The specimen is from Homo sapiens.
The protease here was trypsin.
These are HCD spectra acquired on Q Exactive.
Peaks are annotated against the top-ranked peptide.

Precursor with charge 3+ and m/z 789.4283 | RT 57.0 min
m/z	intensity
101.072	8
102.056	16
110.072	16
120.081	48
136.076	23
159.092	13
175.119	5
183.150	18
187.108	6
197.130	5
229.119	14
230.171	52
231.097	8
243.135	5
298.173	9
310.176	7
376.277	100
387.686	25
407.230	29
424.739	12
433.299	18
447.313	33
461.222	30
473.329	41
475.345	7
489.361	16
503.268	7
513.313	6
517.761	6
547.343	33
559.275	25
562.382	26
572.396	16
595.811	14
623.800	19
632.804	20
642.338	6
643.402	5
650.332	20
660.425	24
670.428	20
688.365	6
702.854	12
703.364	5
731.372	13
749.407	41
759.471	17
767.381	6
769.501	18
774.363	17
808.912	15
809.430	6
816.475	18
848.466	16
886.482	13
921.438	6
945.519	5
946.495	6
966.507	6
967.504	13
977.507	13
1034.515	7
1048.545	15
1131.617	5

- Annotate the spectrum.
  376.277 = y1 +K(+229.16) | 433.299 = y2 +G | 547.343 = y3 +N | 660.425 = y4 +L | 774.363 = b4 | 387.686 = b4++ | 921.438 = b5 +F | 461.222 = b5++ | 1034.515 = b6 +L | 517.761 = b6++ | 632.804 = b8++ +TE | 967.504 = b14++ | 643.402 = y4-NH3 | 559.275 = b7-H2O++ | 623.800 = b8-H2O++ | 102.056 = imm E | 110.072 = imm H | 120.081 = imm F | 136.076 = imm Y | 230.171 = cleaved tag

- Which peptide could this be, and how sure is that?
  (+229.16)-EHYDFLTELTEVLNGK(+229.16) (confidence 0.99)